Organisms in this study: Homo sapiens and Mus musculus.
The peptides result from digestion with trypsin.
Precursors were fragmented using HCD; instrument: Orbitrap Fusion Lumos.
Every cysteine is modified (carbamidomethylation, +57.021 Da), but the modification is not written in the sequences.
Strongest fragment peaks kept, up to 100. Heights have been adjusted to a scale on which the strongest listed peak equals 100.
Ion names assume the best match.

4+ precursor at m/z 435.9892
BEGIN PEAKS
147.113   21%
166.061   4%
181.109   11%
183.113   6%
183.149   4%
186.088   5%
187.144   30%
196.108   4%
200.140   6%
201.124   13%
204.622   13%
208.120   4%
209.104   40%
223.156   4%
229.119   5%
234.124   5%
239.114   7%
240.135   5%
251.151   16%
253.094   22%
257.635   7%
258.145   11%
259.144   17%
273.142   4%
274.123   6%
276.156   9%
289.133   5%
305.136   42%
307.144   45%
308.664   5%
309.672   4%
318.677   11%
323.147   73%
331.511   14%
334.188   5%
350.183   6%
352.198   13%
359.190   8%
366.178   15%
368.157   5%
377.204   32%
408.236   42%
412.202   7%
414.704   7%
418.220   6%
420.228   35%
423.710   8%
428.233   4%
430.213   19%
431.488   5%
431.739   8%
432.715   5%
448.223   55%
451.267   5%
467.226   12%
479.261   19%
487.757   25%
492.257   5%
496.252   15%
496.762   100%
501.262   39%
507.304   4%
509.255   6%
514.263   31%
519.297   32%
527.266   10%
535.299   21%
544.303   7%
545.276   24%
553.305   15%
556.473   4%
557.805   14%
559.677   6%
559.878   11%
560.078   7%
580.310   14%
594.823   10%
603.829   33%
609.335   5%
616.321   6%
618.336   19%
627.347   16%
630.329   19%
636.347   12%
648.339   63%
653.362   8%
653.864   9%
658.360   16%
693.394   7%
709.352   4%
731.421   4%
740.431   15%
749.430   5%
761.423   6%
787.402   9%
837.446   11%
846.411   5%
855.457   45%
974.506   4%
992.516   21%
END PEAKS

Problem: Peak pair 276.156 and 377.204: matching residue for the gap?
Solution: Taking the difference yields 101.048, in agreement with threonine (T), residue mass 101.048.

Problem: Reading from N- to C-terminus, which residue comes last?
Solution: Lysine, symbol K.

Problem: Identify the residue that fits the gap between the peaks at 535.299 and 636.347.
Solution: Gap 101.048: threonine (T), residue mass 101.048.

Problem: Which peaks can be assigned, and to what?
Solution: 147.113: y1 | 181.109: a2 | 183.113: int(VT-H2O) | 186.088: int(AN) | 201.124: int(VT) | 209.104: b2 | 223.156: int(LH-CO) | 229.119: int(DI) | 239.114: int(HT) | 251.151: int(LH) | 253.094: int(HD) | 257.635: y4(2+) | 258.145: y2-H2O | 276.156: y2 | 305.136: b3-H2O | 309.672: b6-H2O(2+) | 318.677: b6(2+) | 323.147: b3 | 331.511: y8(3+) | 334.188: int(TLH-H2O) | 352.198: int(TLH) | 359.190: y3-H2O | 366.178: int(LHD) | 368.157: int(HTE) | 377.204: y3 | 418.220: b4-H2O | 428.233: y7(2+) | 431.488: precursor-H2O(4+) | 431.739: precursor-NH3(4+) | 451.267: int(VTLH) | 467.226: int(TLHD) | 479.261: int(LHDI) | 487.757: y8-H2O(2+) | 492.257: b9-H2O(2+) | 496.252: y4-H2O | 496.762: y8(2+) | 501.262: b9(2+) | 507.304: a5 | 514.263: y4 | 535.299: b5 | 544.303: y9-H2O(2+) | 553.305: y9(2+) | 557.805: b10(2+) | 594.823: y10-H2O(2+) | 603.829: y10(2+) | 609.335: y5-H2O | 618.336: b6-H2O | 627.347: y5 | 636.347: b6 | 653.362: y11(2+) | 653.864: y11(2+) isotope | 731.421: b7-H2O | 740.431: y6 | 749.430: b7 | 837.446: y7-H2O | 855.457: y7 | 974.506: y8-H2O | 992.516: y8

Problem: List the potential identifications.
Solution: HANIVTLHDIIHTEK (99%)

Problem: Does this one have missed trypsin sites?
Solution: None present.

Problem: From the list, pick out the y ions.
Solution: y1, y2, y3, y4, y5, y6, y7, y8, y9, y10 and y11.

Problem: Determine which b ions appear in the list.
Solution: b2, b3, b5, b6, b7, b9 and b10.

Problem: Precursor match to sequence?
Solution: Theoretical m/z = 435.9902, thus error = -2.4 ppm.